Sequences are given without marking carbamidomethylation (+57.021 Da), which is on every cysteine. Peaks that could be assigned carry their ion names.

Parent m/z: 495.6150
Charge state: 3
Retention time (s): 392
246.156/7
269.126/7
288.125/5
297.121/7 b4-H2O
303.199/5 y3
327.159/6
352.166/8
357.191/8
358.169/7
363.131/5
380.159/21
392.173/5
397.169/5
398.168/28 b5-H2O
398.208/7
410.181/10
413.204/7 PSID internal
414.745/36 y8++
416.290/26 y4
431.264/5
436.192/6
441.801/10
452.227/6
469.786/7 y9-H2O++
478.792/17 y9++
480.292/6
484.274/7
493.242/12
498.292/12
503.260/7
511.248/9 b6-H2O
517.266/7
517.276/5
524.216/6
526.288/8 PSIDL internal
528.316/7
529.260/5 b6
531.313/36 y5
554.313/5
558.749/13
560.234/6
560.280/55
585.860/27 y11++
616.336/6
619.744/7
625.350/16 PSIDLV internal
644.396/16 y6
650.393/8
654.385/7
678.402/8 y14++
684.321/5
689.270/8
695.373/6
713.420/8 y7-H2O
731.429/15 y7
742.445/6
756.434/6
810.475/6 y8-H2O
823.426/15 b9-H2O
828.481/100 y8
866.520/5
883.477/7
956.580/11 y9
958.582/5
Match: EGGATLKPSIDLVGK
Est. probability: 99%
Monoisotopic mass: 1483.8246 Da | Precursor mass error: -1.0 ppm | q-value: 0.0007 | Protein: Alkyl hydroperoxide reductase C (Cthe_1965, A3DGV4) | Protein positions: 172-186 | Organism: Acetivibrio thermocellus | Observed mass: 1483.823 Da | Order not shown by the fragments: G2-A4, T5-L6, V13-K15

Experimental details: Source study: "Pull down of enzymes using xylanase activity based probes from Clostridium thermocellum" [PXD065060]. The biological source of the sample is Acetivibrio thermocellus DSM 2360. Conditions of this sample: strain: DSM 2360; material: secretome; medium: MTC medium with cellobiose. The proteins were cleaved with trypsin. The experiment used timsTOF HT as its mass spectrometer.